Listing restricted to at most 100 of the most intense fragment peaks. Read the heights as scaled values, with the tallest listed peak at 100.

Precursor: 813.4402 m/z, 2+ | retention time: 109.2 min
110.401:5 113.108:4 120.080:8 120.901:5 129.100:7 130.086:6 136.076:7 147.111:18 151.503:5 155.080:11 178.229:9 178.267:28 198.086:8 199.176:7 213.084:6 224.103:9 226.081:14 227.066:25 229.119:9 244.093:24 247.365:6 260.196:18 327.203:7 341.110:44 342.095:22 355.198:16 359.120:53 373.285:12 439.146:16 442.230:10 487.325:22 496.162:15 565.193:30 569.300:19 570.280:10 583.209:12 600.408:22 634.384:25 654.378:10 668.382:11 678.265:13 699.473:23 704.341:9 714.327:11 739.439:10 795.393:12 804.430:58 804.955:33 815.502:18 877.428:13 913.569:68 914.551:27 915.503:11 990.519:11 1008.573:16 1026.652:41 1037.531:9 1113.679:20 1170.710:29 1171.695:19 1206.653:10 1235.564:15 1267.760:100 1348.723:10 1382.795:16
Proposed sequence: QDDPGSLVDVLNILK - confident
Mods: none; Molecular formula: C71H120N18O25; Theoretical neutral mass: 1624.8672 Da; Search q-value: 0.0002
Fragment assignments: {"130.09": "y1-NH3", "147.11": "y1", "155.08": "internal-PG", "226.08": "b2-H2O", "227.07": "b2-NH3", "244.09": "b2", "260.20": "y2", "327.20": "internal-VLN", "341.11": "b3-H2O", "342.10": "b3-NH3", "355.20": "internal-PGSL", "359.12": "b3", "373.29": "y3", "439.15": "b4-NH3", "442.23": "internal-DVLN", "487.33": "y4", "496.16": "b5-NH3", "583.21": "b6-NH3", "600.41": "y5", "634.38": "y12++", "699.47": "y6", "804.43": "p-H2O++", "913.57": "y8", "1026.65": "y9", "1113.68": "y10", "1170.71": "y11", "1267.76": "y12", "1382.80": "y13"}

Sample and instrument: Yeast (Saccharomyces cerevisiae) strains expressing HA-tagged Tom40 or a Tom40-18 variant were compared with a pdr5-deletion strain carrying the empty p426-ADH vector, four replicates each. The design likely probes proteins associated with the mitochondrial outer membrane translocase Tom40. Sample conditions: organism: Saccharomyces cerevisiae. The sample was digested using trypsin. Fragmentation by HCD.